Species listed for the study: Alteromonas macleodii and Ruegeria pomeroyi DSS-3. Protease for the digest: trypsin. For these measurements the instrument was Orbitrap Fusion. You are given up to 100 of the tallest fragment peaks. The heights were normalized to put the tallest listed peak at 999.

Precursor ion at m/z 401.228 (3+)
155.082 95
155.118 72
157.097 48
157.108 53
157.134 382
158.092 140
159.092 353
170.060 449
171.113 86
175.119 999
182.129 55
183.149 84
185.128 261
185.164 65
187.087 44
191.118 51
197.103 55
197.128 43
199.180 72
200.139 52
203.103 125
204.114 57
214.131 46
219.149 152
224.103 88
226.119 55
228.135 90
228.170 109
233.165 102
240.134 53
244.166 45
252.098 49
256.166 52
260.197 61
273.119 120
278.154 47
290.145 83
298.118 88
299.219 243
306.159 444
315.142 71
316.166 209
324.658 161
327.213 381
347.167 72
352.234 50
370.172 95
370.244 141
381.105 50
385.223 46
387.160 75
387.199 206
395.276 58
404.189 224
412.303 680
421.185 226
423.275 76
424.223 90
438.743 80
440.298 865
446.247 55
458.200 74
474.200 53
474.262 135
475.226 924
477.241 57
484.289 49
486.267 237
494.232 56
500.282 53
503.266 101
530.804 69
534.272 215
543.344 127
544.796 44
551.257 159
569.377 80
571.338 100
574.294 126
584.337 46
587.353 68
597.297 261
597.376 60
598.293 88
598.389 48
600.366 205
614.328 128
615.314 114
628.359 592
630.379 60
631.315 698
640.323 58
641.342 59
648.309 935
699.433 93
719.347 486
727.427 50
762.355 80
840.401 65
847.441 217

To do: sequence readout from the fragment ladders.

At charge 3+, a precursor m/z of 401.228 gives a neutral mass of 1200.662 Da.

y series, C-terminal residue first, counted from water plus a proton (19.018):
y1 175.119: +156.101 = R
y2 290.145: +115.026 = D
y3 347.167: +57.022 = G
y4 494.232: +147.065 = F
y5 551.257: +57.025 = G
y6 648.309: +97.052 = P
y7 719.347: +71.038 = A
y8 847.441: +128.094 = K
Gap from the last y ion to MH+: 354.23 = a stretch of undetermined residues

The b ladder begins at 1.007 (a proton) and is read from the N-terminus:
b2 185.128: +184.121 = tentatively A + L/I, order unknown
b3 256.166: +71.038 = A

From b 256.166, y 847.441 and the neutral mass: 99.07 = V

The steps fix [184.121]AVKAPGFGDR, where a mass stands for residues that they leave open.

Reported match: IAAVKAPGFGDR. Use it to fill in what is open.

184.121: IA, 184.121 by calculation
Total: 1200.662 Da calculated, 1200.662 Da from the precursor.

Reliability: 0.99
Peak annotations:
m/z 157.108: y1-H2O
m/z 157.134: a2
m/z 158.092: y1-NH3
m/z 175.119: y1
m/z 185.128: b2
m/z 226.119: internal APG
m/z 228.170: a3
m/z 233.165: b5-H2O²⁺
m/z 256.166: b3
m/z 273.119: y2-NH3
m/z 290.145: y2
m/z 324.658: y6²⁺
m/z 347.167: y3
m/z 370.244: internal AAVK
m/z 424.223: y8²⁺
m/z 474.200: internal PGFGD
m/z 494.232: y4
m/z 544.796: y11²⁺
m/z 551.257: y5
m/z 648.309: y6
m/z 719.347: y7
m/z 847.441: y8
Probably co-isolated: RGLIMGVANDR/3 at m/z 401.22, with b2 214.131, b3 327.213, y3 404.189, b4 440.298, y4 475.226, b5 571.338, y5 574.294, b6 628.359, y6 631.315, b7 727.427, y7 762.355